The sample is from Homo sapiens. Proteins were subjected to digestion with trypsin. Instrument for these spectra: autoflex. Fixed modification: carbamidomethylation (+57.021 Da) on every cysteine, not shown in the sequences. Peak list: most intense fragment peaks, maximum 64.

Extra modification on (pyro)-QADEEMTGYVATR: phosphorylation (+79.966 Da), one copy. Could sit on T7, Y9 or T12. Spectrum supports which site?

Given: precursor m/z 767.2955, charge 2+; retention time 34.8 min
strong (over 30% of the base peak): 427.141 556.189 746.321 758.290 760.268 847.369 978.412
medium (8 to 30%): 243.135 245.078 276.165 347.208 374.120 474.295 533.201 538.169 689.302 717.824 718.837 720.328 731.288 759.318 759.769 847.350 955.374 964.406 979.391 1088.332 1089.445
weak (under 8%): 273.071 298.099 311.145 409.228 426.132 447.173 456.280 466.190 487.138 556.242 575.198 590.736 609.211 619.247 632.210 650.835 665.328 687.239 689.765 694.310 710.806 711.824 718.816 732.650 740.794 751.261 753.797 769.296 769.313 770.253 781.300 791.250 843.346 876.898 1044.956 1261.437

The ions y5 at 689.302 and y6 at 746.321 fit Y9 and not T7. The observation of y2 at 276.165, y3 at 347.208 and b9 at 1088.332 is consistent with Y9 and inconsistent with T12. The modified site is Y9, giving (pyro)-QADEEMTGY(ph)VATR.

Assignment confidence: secure
Identified fragments: 245.078 -> DE internal; 276.165 -> y2; 298.099 -> b3; 347.208 -> y3; 374.120 -> DEE internal; 427.141 -> b4; 538.169 -> b5-H2O; 556.189 -> b5; 687.239 -> b6; 689.302 -> y5; 746.321 -> y6; 758.290 -> parent-H2O 2+; 770.253 -> b7-H2O; 847.369 -> y7; 978.412 -> y8; 1088.332 -> b9; 1089.445 -> y9-H2O